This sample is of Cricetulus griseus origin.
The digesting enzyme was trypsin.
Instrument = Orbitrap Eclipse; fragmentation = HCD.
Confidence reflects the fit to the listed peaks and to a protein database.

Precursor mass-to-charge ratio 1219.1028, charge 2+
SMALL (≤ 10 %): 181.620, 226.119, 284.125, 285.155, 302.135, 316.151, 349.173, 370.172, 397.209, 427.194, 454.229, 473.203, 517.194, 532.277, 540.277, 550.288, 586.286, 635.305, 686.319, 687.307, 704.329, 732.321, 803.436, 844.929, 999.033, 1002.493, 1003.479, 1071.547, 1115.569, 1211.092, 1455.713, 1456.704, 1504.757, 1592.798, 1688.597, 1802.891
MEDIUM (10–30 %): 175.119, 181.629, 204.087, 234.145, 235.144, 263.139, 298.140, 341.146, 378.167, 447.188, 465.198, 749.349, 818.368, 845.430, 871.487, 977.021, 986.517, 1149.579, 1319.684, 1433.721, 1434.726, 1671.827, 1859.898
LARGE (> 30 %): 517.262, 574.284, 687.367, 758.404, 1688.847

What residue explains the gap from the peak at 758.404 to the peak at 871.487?
The separation is 113.083, consistent with leucine or isoleucine (L/I) at residue mass 113.084.

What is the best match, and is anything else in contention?
1. YVDSLGNPSANGLYDLALGPADSK - secure, 99%

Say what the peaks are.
{"226.119": "int GPA", "234.145": "y(2)", "235.144": "a(2)", "263.139": "b(2)", "284.125": "int PAD", "285.155": "int LGN", "298.140": "int DSL-H2O", "302.135": "int VDS", "316.151": "int DSL", "341.146": "int GPAD", "349.173": "y(3)", "370.172": "int NPSA", "378.167": "b(3)", "427.194": "int PSANG", "447.188": "b(4)-H2O", "465.198": "b(4)", "517.262": "y(5)", "540.277": "int PSANGL", "574.284": "y(6)", "635.305": "b(6)", "687.367": "y(7)", "732.321": "b(7)-NH3", "749.349": "b(7)", "758.404": "y(8)", "844.929": "y(17)^2+", "845.430": "y(17)^2+ 13C", "871.487": "y(9)", "986.517": "y(10)", "1149.579": "y(11)", "1319.684": "y(13)", "1433.721": "y(14)", "1434.726": "y(14) 13C", "1504.757": "y(15)", "1671.827": "y(17)-NH3", "1688.847": "y(17)", "1802.891": "y(18)", "1859.898": "y(19)"}

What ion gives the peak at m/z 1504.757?
m/z 1504.757 represents y(15), namely the last 15 residues (ANGLYDLALGPADSK), charge 1+.

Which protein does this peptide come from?
DNA-directed RNA polymerase subunit (Polr1a, A0A9J7GIK1), residues 38 to 61 (not unique: other genes encoding it, 2).